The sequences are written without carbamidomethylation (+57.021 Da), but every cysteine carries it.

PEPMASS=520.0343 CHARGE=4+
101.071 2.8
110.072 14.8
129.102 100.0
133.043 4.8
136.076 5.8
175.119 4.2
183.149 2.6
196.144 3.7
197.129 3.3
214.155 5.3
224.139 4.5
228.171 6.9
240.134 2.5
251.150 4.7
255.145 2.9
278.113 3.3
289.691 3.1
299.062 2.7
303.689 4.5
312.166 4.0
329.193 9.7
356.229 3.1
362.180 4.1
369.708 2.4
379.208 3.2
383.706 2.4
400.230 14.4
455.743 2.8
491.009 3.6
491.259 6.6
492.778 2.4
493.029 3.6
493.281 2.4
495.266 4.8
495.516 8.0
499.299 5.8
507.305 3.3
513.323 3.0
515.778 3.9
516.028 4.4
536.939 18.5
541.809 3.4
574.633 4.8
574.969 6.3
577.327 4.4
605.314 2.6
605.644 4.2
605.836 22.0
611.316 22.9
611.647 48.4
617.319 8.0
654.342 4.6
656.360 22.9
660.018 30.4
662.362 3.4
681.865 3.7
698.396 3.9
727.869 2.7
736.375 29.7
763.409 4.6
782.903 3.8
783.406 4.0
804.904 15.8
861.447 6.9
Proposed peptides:
* VKQLHCTGALRDGQLAGPR (confident, 99%)
Mods: only the fixed ones
Chemical formula: C87H149N31O26S
Protein's organism: Homo sapiens
Measured neutral mass: 2076.108 Da
Order taken from the database: L10-D12, G13-Q14, G17-P18
Peak identities: 660.018: y18+++; 736.375: y14++; 656.360: y13++; 605.836: y12++; 536.939: y15+++; 804.904: y15++; 110.072: imm. H; 400.230: y4; 329.193: y3; 495.516: y18++++ M+1; 617.319: y17+++; 228.171: b2; 861.447: y16++; 574.969: y16+++ M+1; 574.633: y16+++; 495.266: y18++++; 133.043: imm. C(cam); 251.150: internal-LH; 303.689: b5++; 577.327: y11++; 516.028: prec-NH3++++ M+1; 175.119: y1; 783.406: b14++ M+1; 312.166: y3-NH3; 698.396: y7; 515.778: prec-NH3++++; 782.903: b14++; 541.809: y10++; 507.305: internal-KQLH; 379.208: internal-QLH; 356.229: b3; 255.145: y2-NH3; 101.071: imm. Q; 727.869: y14-NH3++; 383.706: b6++

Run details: Source organism: Homo sapiens. Recorded for this sample: strain: HEK293T; medium: DMEM with 10% fetal calf serum and 2 mM glutamine; method: Q Exactive, HCD, label-free. Proteins were digested with trypsin. Ions fragmented via HCD.